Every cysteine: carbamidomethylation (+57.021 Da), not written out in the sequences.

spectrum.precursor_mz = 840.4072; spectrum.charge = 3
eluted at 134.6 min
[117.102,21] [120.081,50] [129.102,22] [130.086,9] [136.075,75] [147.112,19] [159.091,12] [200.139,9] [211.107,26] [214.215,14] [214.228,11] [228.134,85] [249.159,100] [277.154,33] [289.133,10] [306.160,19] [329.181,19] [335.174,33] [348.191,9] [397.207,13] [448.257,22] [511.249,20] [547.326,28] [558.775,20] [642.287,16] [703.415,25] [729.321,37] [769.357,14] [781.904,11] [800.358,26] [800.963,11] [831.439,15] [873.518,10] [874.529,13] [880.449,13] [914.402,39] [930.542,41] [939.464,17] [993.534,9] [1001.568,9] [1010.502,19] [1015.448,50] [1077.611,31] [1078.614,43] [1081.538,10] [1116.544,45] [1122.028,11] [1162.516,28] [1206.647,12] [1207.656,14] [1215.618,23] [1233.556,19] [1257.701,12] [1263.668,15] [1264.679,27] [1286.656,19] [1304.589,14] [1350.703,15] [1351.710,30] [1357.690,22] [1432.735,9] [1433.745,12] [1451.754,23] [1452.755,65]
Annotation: 147.11: y1 +K, 397.21: y3 +SY, 511.25: y4 +N, 642.29: y5 +M, 729.32: y6 +S, 800.36: y7 +A, 914.40: y8 +N, 1015.45: y9 +T, 1162.52: y10 +F, 1233.56: y11 +A, 1304.59: y12 +A, 1122.03: y22 2+, 277.15: b2 +YI, 348.19: b3 +A, 1116.54: b11, 558.78: b11 2+, 1215.62: b12 +V, 1286.66: b13 +A, 1357.69: b14 +A, 939.46: b19 2+, 129.10: y1-H2O, 130.09: y1-NH3, 249.16: a2, 228.13: AGV internal, 120.08: F immonium, 136.08: Y immonium
Peptide candidates:
- YIAGVFAHADAVAAFTNASMNSYK | 99%
Formula: C114H167N29O34S | Error: +1.9 ppm | Matched intensity: 53% | Bonds covered: 14 of 23 | Neutral mass: 2518.200 Da | Order not fixed by the main ion series: Y1-I2, G4-A11, S22-Y23

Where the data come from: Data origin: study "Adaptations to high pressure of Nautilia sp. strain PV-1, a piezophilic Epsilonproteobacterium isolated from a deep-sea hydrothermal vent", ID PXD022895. The sample was sourced from Nautilia sp. PV-1. The study examines how hydrostatic pressure affects protein expression in a piezophilic, thermophilic, chemolithoautotrophic deep-sea vent bacterium. Cells were grown in a high-pressure continuous culture at high pressure (20 MPa) and low pressure, and in low-pressure batch culture, and compared by label-free spectral-counting proteomics with two biological and two technical replicates. Experimental condition: strain: PV-1; material: cells; genome: NZ_CP026530. Cleavage enzyme: trypsin. MS instrument: Q Exactive HF.